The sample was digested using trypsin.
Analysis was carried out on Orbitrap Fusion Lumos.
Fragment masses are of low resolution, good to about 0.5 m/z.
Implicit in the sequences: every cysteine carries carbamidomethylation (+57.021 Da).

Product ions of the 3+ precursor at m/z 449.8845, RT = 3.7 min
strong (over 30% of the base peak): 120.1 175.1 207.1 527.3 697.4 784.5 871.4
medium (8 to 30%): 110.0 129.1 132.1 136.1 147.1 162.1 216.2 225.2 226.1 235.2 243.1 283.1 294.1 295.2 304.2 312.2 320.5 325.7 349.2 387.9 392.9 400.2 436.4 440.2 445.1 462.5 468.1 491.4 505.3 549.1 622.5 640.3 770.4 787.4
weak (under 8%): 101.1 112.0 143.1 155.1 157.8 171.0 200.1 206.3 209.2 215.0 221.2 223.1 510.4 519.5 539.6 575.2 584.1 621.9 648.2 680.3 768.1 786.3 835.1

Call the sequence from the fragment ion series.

The precursor at m/z 449.8845, charge 3+, has a neutral mass of 1346.632 Da.

Beginning at water plus a proton (19.018), read the y ions from the C-terminus:
y1 175.1: +156.1 = R
y2 312.2: +137.1 = H
y3 440.2: +128.0 = K/Q
y4 527.3: +87.1 = S
y5 640.3: +113.0 = L/I
y6 697.4: +57.1 = G
y7 784.5: +87.1 = S
y8 871.4: +86.9 = S
Remainder from the last y ion to MH+: 476.2 = a gap that this step does not resolve

Reading, N- to C-terminus: <476.2>SSGLS(K/Q)HR (unresolved stretches are given as masses). Leu and Ile weigh the same, so both are written L.

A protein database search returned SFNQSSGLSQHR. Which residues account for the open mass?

- SFNQ: calculated 476.202, observed 476.2
Its calculated mass is 1346.633 Da, and the precursor gives 1346.632.

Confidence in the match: near certain
Peaks accounted for:
ion	m/z
imm H	110.0
imm F	120.1
y1	175.1
a2	207.1
b2	235.2
y2	312.2
b3 or y6^2+	349.2
y7^2+	392.9
y8^2+	436.4
y3	440.2
y9-H2O^2+	491.4
y4	527.3
y11-H2O^2+	621.9
y5	640.3
y6	697.4
y7	784.5
y8	871.4